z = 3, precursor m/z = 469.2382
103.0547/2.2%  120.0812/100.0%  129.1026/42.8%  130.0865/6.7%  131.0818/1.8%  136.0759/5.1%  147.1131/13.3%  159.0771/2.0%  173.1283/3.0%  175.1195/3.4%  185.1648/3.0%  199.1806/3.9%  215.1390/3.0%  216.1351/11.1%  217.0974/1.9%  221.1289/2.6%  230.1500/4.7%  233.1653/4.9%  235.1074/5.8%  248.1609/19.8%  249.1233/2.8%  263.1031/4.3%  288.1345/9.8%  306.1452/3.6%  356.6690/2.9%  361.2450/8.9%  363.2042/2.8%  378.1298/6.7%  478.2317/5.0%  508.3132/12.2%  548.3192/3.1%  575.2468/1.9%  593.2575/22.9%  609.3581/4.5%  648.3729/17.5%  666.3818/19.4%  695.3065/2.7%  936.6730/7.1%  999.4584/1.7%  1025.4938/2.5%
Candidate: SKFDDFGTFITK (confidence 0.99)
PTMs: none
Chemical formula: C66H96N14O20
Theoretical neutral mass: 1404.6925 Da
Mass error: +0.2 ppm
Bonds covered: 10 of 11
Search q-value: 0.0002
Protein: PX domain-containing protein (Tb07.26A24.860, Q57X66)
Protein positions: 166-177
Protein's organism: Trypanosoma brucei
Order taken from the database: S1-K2
Assigned peaks: 147.1131: y1+, 248.1609: y2+, 361.2450: y3+, 508.3132: y4+, 609.3581: y5+, 666.3818: y6+, 216.1351: b2+, 363.2042: b3+, 478.2317: b4+, 593.2575: b5+, 129.1026: y1-H2O+, 130.0865: y1-NH3+, 230.1500: y2-H2O+, 648.3729: y6-H2O+, 1025.4938: y9-H2O+, 575.2468: b5-H2O+, 131.0818: GT-CO internal, 159.0771: GT internal, 215.1390: IT internal, 221.1289: TF-CO internal, 235.1074: FD-CO internal, 249.1233: TF internal, 263.1031: FD internal, 288.1345: FGT-H2O internal, 306.1452: FGT internal, 378.1298: FDD internal, 120.0812: imm(F)

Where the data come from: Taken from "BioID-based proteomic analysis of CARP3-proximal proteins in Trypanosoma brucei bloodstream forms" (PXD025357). Sample organism: Trypanosoma brucei. Recorded for this sample: material: cells; time: bloodstream form. Digestion protease: trypsin. What were the spectra measured on? Q Exactive. The software merged each recognised isotope cluster into one peak at charge 1.